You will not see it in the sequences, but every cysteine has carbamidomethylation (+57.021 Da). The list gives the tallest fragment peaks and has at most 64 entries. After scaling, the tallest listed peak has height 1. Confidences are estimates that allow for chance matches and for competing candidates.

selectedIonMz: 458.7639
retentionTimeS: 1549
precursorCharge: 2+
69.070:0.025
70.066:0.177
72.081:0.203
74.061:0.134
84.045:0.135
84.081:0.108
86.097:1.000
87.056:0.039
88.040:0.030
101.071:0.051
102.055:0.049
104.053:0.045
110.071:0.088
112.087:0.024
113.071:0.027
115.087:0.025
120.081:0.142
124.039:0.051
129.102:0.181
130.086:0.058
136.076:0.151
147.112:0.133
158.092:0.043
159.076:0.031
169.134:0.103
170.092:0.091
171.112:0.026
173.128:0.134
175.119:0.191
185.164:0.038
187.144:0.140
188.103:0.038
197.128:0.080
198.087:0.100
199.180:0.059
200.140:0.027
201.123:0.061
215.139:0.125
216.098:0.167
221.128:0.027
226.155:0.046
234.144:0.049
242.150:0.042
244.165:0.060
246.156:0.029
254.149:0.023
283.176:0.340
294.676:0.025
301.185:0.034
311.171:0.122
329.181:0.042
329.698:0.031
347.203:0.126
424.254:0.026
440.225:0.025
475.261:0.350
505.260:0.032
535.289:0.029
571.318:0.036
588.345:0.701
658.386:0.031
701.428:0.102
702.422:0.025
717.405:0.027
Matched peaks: y1 175.12 | y2 246.16 | y3 347.20 | y4 475.26 | y5 588.35 | y5^2 294.68 | y6 701.43 | b3 216.10 | b4 329.18 | y1-NH3 158.09 | y5-NH3 571.32 | b3-H2O 198.09 | b4-H2O 311.17 | b5-H2O 424.25 | a2 87.06 | a3 188.10 | a4 301.19 | int. GT 159.08 | int. TI-CO 187.14 | int. TI-H2O 197.13 | int. TI 215.14 | int. LQ 242.15 | immonium T 74.06 | immonium Q-NH3 84.05 | immonium L/I 86.10 | immonium Q 101.07 | immonium R-NH3 112.09
Interpretation: GGTILQTAR
Probability correct: 99%
Mods: none | Formula: C38H69N13O13 | Theoretical neutral mass: 915.5138 Da | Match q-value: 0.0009 | Residues the ladder does not order: G1-T3

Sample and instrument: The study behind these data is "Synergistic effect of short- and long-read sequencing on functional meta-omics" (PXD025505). The protease here was trypsin. These spectra were measured on Q Exactive HF.